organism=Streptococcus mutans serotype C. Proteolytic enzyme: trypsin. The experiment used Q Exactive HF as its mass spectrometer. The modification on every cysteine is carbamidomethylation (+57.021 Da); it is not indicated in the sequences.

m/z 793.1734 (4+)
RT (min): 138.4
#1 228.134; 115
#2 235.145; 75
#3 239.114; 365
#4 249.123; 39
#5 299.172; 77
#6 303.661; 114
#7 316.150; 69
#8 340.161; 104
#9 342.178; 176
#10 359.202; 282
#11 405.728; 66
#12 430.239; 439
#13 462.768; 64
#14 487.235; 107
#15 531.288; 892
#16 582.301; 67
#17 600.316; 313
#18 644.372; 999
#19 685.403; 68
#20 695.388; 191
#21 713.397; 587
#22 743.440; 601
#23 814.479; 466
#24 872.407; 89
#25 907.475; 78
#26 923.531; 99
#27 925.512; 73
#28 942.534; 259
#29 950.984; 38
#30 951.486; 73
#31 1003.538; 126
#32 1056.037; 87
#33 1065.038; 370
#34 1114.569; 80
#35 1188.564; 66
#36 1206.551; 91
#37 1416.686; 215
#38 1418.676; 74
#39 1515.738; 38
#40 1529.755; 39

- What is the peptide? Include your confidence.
  THTFLLPIFEKLEEDSLDVQAVITAPSR, probability 0.99

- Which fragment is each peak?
  228.134: int VQ
239.114: b2
249.123: int TF
299.172: int VQA
316.150: int DSL
340.161: b3
342.178: y3-17
359.202: y3
405.728: b7^2
430.239: y4
462.768: y9-18^2
487.235: b4
531.288: y5
582.301: b5-18
600.316: b5
644.372: y6
685.403: a6
695.388: b6-18
713.397: b6
743.440: y7
814.479: y8
907.475: b15^2
923.531: b8
925.512: y9-17
942.534: y9
950.984: b16^2
951.486: b16^2 isotope
1056.037: b18-18^2
1065.038: b18^2
1114.569: b19^2

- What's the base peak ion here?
  It is y6 at m/z 644.372: the last 6 residues (ITAPSR), charge 1+.

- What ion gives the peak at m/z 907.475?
  mz=907.475; ion=b15^2; description=the first 15 residues (THTFLLPIFEKLEED), charge 2+

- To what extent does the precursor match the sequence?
  -1.9 ppm, based on a calculated m/z of 793.1749.